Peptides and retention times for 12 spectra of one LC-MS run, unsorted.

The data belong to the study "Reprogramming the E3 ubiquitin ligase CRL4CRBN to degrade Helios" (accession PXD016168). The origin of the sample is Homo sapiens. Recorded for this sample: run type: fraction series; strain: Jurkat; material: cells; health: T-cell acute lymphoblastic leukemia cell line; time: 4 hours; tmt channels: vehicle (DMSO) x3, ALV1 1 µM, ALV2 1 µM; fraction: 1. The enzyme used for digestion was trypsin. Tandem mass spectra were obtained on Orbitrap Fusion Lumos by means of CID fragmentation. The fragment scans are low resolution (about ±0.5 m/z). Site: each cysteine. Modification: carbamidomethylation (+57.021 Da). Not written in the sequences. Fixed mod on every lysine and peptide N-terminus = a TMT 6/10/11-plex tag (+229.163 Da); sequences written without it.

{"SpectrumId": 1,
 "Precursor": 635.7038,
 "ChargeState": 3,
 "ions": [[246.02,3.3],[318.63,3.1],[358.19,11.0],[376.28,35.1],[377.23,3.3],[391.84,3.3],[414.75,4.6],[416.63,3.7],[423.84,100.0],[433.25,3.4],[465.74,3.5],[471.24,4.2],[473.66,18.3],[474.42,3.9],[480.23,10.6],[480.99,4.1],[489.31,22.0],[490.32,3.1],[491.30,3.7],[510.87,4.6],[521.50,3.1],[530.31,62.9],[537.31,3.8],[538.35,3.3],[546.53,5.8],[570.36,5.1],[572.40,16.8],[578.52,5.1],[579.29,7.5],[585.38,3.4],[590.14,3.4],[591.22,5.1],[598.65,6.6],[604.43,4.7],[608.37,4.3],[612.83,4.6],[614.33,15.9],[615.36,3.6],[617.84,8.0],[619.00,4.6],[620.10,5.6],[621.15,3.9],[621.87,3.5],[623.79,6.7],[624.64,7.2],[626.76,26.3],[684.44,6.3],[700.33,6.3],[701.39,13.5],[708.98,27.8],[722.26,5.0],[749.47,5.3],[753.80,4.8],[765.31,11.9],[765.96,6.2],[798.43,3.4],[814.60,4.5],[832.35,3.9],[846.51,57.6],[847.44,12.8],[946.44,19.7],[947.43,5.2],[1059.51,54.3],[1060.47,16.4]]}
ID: TQLEMNLPLM[Oxidation]IK
ID confidence: confident, 99%
Not ruled out: none
Fragment ions: 376.28 y1 | 489.31 y2 | 749.47 y4 | 846.51 y5 | 423.84 y5^2+ | 480.23 y6^2+ | 537.31 y7^2+ | 572.40 b3 | 701.39 b4 | 832.35 b5 | 946.44 b6 | 473.66 b6^2+ | 1059.51 b7 | 530.31 b7^2+ | 708.98 b10^2+ | 765.31 b11^2+ | 358.19 y1-18 | 377.23 y1 isotope | 490.32 y2 isotope | 847.44 y5 isotope | 947.43 b6 isotope | 1060.47 b7 isotope
tR = 175.7 min

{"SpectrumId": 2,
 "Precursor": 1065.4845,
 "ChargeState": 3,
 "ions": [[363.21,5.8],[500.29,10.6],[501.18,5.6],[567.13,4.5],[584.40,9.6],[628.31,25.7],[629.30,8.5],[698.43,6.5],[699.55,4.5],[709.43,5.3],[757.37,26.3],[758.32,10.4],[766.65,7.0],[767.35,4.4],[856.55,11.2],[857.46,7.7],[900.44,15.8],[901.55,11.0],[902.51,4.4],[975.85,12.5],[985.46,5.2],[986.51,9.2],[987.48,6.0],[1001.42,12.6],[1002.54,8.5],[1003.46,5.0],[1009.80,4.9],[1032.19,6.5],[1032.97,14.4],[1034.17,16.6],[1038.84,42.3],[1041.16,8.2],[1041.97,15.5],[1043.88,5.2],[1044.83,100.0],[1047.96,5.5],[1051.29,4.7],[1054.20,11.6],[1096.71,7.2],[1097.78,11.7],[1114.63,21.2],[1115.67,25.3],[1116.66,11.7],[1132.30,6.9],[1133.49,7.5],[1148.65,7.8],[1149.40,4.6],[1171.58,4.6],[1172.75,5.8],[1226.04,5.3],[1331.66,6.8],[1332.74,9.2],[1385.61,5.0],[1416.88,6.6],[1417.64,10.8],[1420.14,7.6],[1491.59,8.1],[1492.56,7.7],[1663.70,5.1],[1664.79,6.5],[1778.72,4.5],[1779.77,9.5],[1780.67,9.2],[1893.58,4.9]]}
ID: QILNSDTIGCCGDDNGLM[Oxidation]EVEGAHTSR
ID confidence: confident, 99%
Not ruled out: none
Fragment ions: 363.21 y3 | 500.29 y4 | 628.31 y6 | 757.37 y7 | 856.55 y8 | 985.46 y9 | 766.65 y14^2+ | 1041.16 y19^2+ | 1097.78 y20^2+ | 584.40 b3 | 698.43 b4 | 900.44 b6 | 1001.42 b7 | 1114.63 b8 | 1171.58 b9 | 1331.66 b10 | 1491.59 b11 | 1663.70 b13 | 1778.72 b14 | 975.85 b16^2+ | 1416.88 b24^2+ | 629.30 y6 isotope | 758.32 y7 isotope | 857.46 y8 isotope | 901.55 b6 isotope | 1002.54 b7 isotope | 1492.56 b11 isotope | 1664.79 b13 isotope
tR = 81.6 min

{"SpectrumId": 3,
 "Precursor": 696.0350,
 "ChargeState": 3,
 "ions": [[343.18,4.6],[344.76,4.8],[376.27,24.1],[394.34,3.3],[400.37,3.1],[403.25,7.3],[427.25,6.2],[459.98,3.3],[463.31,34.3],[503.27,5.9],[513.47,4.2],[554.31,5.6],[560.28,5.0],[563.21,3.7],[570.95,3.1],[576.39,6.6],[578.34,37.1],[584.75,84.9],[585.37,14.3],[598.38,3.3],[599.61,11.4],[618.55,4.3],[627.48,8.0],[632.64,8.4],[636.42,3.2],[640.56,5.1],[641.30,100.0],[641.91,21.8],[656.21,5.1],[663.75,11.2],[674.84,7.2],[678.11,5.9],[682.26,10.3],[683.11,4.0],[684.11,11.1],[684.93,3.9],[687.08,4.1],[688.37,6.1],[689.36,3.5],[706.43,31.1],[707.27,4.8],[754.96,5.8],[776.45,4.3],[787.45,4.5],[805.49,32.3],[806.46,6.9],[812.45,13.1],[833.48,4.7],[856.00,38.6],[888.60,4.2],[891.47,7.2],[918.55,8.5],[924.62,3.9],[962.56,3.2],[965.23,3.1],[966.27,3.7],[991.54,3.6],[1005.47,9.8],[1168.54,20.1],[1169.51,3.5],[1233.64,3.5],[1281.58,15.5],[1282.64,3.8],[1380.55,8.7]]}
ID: SLSDCVNYIVQDSK
ID confidence: confident, 99%
Not ruled out: none
Fragment ions: 376.27 y1 | 463.31 y2 | 578.34 y3 | 706.43 y4 | 805.49 y5 | 403.25 y5^2+ | 918.55 y6 | 598.38 y8^2+ | 891.47 b6 | 1005.47 b7 | 503.27 b7^2+ | 1168.54 b8 | 584.75 b8^2+ | 1281.58 b9 | 641.30 b9^2+ | 1380.55 b10 | 754.96 b11^2+ | 812.45 b12^2+ | 856.00 b13^2+ | 560.28 y3-18 | 688.37 y4-18 | 787.45 y5-18 | 682.26 b10-18^2+ or b10-17^2+ | 707.27 y4 isotope | 806.46 y5 isotope | 1169.51 b8 isotope | 1282.64 b9 isotope
tR = 123.8 min

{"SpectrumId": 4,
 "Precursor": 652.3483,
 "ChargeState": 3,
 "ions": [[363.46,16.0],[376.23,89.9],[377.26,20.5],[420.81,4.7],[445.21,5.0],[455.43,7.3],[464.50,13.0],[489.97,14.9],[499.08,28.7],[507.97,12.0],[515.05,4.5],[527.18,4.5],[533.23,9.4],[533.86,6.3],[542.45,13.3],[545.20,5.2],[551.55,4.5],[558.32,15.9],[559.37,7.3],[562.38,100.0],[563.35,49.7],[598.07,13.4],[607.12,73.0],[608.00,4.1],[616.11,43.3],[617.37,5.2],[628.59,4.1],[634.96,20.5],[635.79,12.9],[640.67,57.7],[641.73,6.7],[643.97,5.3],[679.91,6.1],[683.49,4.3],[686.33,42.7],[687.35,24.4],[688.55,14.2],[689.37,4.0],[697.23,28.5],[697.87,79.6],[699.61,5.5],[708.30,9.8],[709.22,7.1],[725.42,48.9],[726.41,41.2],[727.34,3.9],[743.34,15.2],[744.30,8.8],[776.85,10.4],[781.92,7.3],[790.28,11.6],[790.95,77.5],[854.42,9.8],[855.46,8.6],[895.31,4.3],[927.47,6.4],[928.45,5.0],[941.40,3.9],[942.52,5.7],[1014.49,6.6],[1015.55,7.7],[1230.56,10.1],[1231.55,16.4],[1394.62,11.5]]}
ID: SQLQGPSSSEYWK
ID confidence: confident, 99%
Not ruled out: none
Fragment ions: 376.23 y1 | 562.38 y2 | 725.42 y3 | 854.42 y4 | 941.40 y5 | 607.12 y8^2+ | 699.61 y10^2+ | 445.21 b2 | 558.32 b3 | 686.33 b4 | 743.34 b5 | 420.81 b6^2+ | 927.47 b7 | 464.50 b7^2+ | 1014.49 b8 | 507.97 b8^2+ | 1230.56 b10 | 616.11 b10^2+ | 697.23 b11^2+ | 790.28 b12^2+ | 545.20 y2-17 | 708.30 y3-17 | 542.45 b9-18^2+ | 377.26 y1 isotope | 559.37 b3 isotope | 563.35 y2 isotope | 687.35 b4 isotope | 744.30 b5 isotope
tR = 82.0 min

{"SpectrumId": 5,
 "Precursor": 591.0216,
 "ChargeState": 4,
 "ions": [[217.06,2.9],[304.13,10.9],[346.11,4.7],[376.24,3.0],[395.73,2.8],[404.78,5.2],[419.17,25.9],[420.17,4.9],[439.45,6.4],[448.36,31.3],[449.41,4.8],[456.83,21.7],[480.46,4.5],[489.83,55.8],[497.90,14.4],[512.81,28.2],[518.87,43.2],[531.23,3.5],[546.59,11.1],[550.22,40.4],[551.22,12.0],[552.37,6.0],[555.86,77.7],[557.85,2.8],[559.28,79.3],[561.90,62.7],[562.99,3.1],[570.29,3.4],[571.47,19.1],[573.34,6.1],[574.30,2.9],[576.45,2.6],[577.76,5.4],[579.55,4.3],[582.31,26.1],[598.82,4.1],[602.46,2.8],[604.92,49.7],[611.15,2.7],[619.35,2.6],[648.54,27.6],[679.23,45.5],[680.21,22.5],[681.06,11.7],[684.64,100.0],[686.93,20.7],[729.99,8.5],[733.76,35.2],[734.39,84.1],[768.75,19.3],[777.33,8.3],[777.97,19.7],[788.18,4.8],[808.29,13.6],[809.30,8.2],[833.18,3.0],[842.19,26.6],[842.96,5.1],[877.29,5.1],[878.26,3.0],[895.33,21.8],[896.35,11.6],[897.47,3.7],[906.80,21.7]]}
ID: YHRPDQDPEVSEEMDER
ID confidence: confident, 99%
Not ruled out: none
Fragment ions: 304.13 y2 | 419.17 y3 | 550.22 y4 | 679.23 y5 | 808.29 y6 | 404.78 y6^2+ | 895.33 y7 | 448.36 y7^2+ | 497.90 y8^2+ | 571.47 b7^2+ | 684.64 b9^2+ | 456.83 b9^3+ | 733.76 b10^2+ | 489.83 b10^3+ | 777.33 b11^2+ | 518.87 b11^3+ | 842.19 b12^2+ | 906.80 b13^2+ | 604.92 b13^3+ | 648.54 b14^3+ | 686.93 b15^3+ | 729.99 b16^3+ | 877.29 y7-18 | 561.90 b12^3+ or y9^2+ | 420.17 y3 isotope | 551.22 y4 isotope | 680.21 y5 isotope | 809.30 y6 isotope | 896.35 y7 isotope
tR = 15.6 min

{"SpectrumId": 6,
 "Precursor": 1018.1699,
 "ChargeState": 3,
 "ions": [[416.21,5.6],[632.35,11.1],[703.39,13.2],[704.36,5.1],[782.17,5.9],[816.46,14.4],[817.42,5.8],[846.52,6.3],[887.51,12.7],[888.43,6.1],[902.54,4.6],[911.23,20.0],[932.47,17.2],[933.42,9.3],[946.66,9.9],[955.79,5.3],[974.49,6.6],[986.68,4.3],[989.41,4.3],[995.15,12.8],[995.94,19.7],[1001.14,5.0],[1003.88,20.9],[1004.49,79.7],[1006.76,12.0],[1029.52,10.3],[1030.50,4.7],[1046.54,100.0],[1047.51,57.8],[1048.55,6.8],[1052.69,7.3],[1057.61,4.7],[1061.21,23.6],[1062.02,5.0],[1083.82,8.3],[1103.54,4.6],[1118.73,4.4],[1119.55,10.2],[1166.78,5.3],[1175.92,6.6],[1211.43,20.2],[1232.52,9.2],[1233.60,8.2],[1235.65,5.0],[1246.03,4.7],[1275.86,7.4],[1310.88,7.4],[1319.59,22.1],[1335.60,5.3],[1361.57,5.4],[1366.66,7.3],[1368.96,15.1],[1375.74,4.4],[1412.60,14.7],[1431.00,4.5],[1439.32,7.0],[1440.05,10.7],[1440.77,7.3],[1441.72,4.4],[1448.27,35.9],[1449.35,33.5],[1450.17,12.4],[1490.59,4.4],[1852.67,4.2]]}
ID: SVSEALASFNGNREEADNPNTGIGAFR
ID confidence: confident, 99%
Not ruled out: none
Fragment ions: 932.47 y9 | 1046.54 y10 | 1232.52 y12 | 1361.57 y13 | 1490.59 y14 | 1083.82 y20^2+ | 1211.43 y23^2+ | 1275.86 y24^2+ | 1319.59 y25^2+ | 1368.96 y26^2+ | 416.21 b2 | 632.35 b4 | 703.39 b5 | 816.46 b6 | 887.51 b7 | 974.49 b8 | 1235.65 b10 | 782.17 b13^2+ | 846.52 b14^2+ | 911.23 b15^2+ | 946.66 b16^2+ | 1003.88 b17^2+ | 1061.21 b18^2+ | 1440.05 b26^2+ | 1029.52 y10-17 | 1103.54 b9-18 | 995.15 b17-18^2+ | 888.43 b7 isotope | 933.42 y9 isotope | 1030.50 y10-17 isotope | 1047.51 y10 isotope | 1233.60 y12 isotope
tR = 129.1 min

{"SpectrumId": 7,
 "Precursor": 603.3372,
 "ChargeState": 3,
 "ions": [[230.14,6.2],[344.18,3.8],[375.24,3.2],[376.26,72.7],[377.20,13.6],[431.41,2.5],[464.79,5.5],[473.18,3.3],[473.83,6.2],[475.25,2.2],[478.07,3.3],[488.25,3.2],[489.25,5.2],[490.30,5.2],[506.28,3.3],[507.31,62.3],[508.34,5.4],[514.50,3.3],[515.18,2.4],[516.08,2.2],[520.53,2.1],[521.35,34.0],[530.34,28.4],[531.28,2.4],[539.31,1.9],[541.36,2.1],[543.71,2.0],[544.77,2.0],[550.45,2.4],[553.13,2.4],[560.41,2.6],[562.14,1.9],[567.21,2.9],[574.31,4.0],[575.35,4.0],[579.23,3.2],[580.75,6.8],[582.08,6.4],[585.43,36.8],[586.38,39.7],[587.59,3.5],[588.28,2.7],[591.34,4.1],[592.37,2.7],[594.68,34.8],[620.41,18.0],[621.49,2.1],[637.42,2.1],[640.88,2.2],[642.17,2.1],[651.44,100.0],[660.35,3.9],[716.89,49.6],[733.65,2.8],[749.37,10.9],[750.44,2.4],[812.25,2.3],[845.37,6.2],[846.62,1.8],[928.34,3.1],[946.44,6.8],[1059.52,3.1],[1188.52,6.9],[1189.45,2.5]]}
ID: M[Oxidation]PELETLEIMK
ID confidence: confident, 99%
Not ruled out: none
Fragment ions: 376.26 y1 | 507.31 y2 | 620.41 y3 | 749.37 y4 | 375.24 y4^2+ | 845.37 b5 | 946.44 b6 | 1059.52 b7 | 530.34 b7^2+ | 1188.52 b8 | 594.68 b8^2+ | 651.44 b9^2+ | 489.25 y2-18 | 490.30 y2-17 | 521.35 b7-18^2+ | 575.35 a3 | 716.89 b10^2+ or y10^2+ | 508.34 y2 isotope | 621.49 y3 isotope | 750.44 y4 isotope | 1189.45 b8 isotope
tR = 152.0 min

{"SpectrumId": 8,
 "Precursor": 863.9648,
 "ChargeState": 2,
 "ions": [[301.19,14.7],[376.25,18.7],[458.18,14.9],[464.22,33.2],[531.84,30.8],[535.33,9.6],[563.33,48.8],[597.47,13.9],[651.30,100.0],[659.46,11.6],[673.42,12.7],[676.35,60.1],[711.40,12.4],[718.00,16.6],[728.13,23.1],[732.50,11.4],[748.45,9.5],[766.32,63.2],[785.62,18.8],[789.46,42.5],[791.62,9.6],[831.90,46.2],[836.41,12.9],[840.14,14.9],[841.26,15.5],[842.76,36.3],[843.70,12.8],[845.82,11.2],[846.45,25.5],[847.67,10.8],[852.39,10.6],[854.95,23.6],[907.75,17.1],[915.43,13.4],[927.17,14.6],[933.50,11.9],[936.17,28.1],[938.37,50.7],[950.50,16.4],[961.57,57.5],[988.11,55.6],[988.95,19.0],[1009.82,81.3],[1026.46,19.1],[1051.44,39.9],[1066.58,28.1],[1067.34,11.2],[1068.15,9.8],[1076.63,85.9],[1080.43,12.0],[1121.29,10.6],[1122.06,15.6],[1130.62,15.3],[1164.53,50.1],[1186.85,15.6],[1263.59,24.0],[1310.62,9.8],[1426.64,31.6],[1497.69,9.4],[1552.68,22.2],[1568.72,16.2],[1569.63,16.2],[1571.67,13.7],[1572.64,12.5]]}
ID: AYVLLGDDSFLER
ID confidence: confident, 99%
Not ruled out: none
Fragment ions: 651.30 y5 | 766.32 y6 | 938.37 y8 | 1051.44 y9 | 1164.53 y10 | 1263.59 y11 | 1426.64 y12 | 301.19 b1 | 464.22 b2 | 563.33 b3 | 676.35 b4 | 789.46 b5 | 846.45 b6 | 961.57 b7 | 1076.63 b8 | 1310.62 b10 | 1552.68 b12 | 535.33 a3 | 933.50 a7 | 854.95 precursor-18^2+
tR = 169.3 min

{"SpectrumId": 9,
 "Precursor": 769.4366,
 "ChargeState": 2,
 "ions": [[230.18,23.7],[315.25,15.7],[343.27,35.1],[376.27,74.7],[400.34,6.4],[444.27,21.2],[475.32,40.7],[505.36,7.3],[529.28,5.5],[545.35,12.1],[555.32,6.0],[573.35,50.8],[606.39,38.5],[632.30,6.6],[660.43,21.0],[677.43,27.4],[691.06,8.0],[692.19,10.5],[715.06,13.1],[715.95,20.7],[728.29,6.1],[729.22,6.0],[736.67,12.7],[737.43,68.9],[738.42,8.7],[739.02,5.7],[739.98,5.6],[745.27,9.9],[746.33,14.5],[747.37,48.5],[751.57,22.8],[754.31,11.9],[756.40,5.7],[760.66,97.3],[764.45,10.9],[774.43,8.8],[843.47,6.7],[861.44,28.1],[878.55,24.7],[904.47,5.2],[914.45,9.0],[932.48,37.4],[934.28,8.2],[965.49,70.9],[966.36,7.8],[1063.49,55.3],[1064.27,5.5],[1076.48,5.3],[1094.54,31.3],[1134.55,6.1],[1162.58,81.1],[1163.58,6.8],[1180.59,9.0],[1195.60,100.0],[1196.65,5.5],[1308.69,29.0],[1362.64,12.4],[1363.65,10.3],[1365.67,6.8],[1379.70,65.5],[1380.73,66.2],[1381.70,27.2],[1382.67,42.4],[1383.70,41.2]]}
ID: LTESNSAMVK
ID confidence: confident, 99%
Not ruled out: none
Fragment ions: 376.27 y1 | 475.32 y2 | 606.39 y3 | 677.43 y4 | 764.45 y5 | 878.55 y6 | 965.49 y7 | 1094.54 y8 | 1195.60 y9 | 343.27 b1 | 444.27 b2 | 573.35 b3 | 774.43 b5 | 861.44 b6 | 932.48 b7 | 1063.49 b8 | 1162.58 b9 | 747.37 y5-17 | 1076.48 y8-18 | 555.32 b3-18 | 756.40 b5-18 | 843.47 b6-18 | 914.45 b7-18 | 315.25 a1 | 545.35 a3 | 632.30 a4 | 904.47 a7 | 1134.55 a9 | 660.43 b4 or y4-17 | 760.66 precursor-18^2+ | 966.36 y7 isotope | 1163.58 b9 isotope | 1196.65 y9 isotope
tR = 54.0 min

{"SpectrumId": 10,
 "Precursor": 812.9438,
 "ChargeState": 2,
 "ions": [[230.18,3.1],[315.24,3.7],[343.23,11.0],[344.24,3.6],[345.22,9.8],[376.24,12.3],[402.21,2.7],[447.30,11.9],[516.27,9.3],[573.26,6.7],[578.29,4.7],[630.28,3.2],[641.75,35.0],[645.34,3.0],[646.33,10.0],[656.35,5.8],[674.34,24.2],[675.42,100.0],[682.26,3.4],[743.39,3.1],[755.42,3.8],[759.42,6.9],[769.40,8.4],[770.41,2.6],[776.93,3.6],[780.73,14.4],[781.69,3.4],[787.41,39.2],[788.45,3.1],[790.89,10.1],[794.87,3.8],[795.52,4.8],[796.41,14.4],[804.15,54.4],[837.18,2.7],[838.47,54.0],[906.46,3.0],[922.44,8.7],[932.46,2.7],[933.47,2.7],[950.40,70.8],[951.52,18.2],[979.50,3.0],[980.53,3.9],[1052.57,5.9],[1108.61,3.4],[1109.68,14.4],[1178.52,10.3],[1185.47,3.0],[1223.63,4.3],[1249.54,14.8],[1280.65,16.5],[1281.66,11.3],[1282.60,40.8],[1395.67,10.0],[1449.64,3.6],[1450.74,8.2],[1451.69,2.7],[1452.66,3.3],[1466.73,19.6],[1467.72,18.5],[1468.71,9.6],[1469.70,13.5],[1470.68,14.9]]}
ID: DGNGTIYPMAK
ID confidence: confident, 99%
Not ruled out: none
Fragment ions: 376.24 y1 | 447.30 y2 | 578.29 y3 | 675.42 y4 | 838.47 y5 | 951.52 y6 | 1052.57 y7 | 1109.68 y8 | 1223.63 y9 | 1280.65 y10 | 345.22 b1 | 402.21 b2 | 516.27 b3 | 573.26 b4 | 674.34 b5 | 787.41 b6 | 950.40 b7 | 1178.52 b9 | 1249.54 b10 | 656.35 b5-18 | 769.40 b6-18 | 932.46 b7-18 | 646.33 a5 | 759.42 a6 | 922.44 a7 | 804.15 precursor-18^2+ | 788.45 b6 isotope | 1281.66 y10 isotope
tR = 65.4 min

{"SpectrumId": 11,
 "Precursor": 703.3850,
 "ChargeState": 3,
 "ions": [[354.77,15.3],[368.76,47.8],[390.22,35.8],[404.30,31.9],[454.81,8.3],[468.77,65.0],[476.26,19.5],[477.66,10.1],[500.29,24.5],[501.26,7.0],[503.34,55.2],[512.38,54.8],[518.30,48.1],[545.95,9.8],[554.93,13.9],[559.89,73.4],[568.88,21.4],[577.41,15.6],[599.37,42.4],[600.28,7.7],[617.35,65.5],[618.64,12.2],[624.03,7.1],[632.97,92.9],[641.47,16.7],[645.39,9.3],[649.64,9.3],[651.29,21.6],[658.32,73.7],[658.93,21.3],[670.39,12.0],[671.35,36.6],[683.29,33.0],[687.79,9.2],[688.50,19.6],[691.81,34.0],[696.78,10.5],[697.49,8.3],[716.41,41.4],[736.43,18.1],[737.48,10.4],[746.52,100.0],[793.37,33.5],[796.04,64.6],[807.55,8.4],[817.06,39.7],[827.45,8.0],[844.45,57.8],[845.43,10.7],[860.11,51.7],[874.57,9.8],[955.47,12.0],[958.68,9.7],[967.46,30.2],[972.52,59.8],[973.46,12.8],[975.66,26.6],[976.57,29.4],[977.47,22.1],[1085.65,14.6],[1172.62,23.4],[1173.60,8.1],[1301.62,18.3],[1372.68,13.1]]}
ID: AAQVHAESLQQVVQSQR
ID confidence: confident, 99%
Not ruled out: none
Fragment ions: 390.22 y3 | 518.30 y4 | 617.35 y5 | 716.41 y6 | 844.45 y7 | 972.52 y8 | 1085.65 y9 | 1172.62 y10 | 1301.62 y11 | 651.29 y11^2+ | 1372.68 y12 | 500.29 b3 | 599.37 b4 | 736.43 b5 | 368.76 b5^2+ | 807.55 b6 | 404.30 b6^2+ | 468.77 b7^2+ | 512.38 b8^2+ | 568.88 b9^2+ | 632.97 b10^2+ | 746.52 b12^2+ | 796.04 b13^2+ | 860.11 b14^2+ | 967.46 b16^2+ | 827.45 y7-17 | 955.47 y8-17 | 559.89 b9-18^2+ | 624.03 b10-18^2+ | 958.68 b16-18^2+ | 737.48 b5 isotope | 845.43 y7 isotope | 973.46 y8 isotope | 1173.60 y10 isotope
tR = 49.3 min

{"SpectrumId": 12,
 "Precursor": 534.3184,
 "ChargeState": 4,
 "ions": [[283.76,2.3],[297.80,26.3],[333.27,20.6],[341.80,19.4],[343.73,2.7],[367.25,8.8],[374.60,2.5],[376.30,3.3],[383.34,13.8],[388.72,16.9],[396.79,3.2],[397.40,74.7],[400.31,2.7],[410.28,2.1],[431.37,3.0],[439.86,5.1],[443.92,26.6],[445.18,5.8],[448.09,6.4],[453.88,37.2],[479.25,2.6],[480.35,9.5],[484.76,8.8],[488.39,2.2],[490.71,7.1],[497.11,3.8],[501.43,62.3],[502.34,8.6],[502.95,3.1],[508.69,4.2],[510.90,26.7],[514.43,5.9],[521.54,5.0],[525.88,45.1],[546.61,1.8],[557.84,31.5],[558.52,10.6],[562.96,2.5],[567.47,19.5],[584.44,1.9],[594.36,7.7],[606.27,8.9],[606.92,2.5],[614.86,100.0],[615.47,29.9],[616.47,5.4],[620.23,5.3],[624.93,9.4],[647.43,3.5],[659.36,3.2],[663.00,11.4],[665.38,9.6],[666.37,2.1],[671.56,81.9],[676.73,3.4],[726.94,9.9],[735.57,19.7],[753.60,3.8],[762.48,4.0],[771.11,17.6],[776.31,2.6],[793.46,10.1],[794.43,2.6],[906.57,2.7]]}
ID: HINAQLNLDSLRPGK
ID confidence: confident, 99%
Not ruled out: none
Fragment ions: 376.30 y1 | 443.92 y6^2+ | 501.43 y7^2+ | 557.84 y8^2+ | 614.86 y9^2+ | 671.56 y10^2+ | 735.57 y11^2+ | 771.11 y12^2+ | 367.25 b1 | 480.35 b2 | 594.36 b3 | 297.80 b3^2+ | 665.38 b4 | 333.27 b4^2+ | 793.46 b5 | 397.40 b5^2+ | 906.57 b6 | 453.88 b6^2+ | 510.90 b7^2+ | 567.47 b8^2+ | 624.93 b9^2+ | 647.43 b4-18 | 666.37 b4 isotope | 794.43 b5 isotope
tR = 84.0 min